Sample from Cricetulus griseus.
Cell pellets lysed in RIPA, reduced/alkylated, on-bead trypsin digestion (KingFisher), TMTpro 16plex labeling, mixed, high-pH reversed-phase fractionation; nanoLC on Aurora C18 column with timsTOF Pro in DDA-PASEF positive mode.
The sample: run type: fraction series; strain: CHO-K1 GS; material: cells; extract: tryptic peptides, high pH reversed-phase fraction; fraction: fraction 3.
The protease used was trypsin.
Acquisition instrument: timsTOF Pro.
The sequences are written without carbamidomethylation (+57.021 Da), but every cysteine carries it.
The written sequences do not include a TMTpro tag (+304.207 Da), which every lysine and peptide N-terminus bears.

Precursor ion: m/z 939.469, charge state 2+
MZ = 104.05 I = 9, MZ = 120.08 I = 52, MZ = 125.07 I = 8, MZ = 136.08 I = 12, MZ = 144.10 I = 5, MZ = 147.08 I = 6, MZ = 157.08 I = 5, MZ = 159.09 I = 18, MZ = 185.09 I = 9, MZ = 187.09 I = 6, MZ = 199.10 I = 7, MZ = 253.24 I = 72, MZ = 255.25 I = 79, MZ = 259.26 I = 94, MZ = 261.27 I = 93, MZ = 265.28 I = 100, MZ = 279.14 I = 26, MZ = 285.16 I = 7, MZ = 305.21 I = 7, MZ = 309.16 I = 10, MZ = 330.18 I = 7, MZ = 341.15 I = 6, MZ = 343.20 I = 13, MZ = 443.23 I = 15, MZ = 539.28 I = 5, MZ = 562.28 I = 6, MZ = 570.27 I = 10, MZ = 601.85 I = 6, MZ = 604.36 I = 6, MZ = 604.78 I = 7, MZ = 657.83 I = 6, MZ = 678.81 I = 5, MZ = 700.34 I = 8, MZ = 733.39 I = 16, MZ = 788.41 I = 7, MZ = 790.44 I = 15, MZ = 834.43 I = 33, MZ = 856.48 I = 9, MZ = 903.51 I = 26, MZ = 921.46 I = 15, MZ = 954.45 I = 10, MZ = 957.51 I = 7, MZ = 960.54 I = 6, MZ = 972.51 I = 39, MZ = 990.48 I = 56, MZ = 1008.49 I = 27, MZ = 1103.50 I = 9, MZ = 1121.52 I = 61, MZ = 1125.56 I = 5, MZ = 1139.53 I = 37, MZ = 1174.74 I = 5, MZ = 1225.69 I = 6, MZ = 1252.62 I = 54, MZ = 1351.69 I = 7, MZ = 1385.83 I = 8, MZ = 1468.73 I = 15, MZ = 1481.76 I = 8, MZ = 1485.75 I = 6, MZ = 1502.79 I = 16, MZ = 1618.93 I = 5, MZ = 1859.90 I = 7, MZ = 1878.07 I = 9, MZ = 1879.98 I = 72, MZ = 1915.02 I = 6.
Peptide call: QEGNTSSMIFSIPY
Reliability: 0.98
PTMs: only the fixed ones; Formula: C77[13C]7H129N17[15N]2O27S; Calculated mass: 1876.9202 Da; Intensity explained: 31%; Precursor neutral mass: 1876.923 Da; Order not fixed by the main ion series: Q1-N4, F10-I12, P13-Y14
Matched peaks: imm M 104.05; imm F 120.08; imm Y 136.08; y(2) 279.14; intact tag 305.21; b(4) 733.39; b(5) 834.43; b(6) 921.46; b(7)-H2O 990.48; b(7) 1008.49; b(8)-H2O 1121.52; b(8) 1139.53; b(9) 1252.62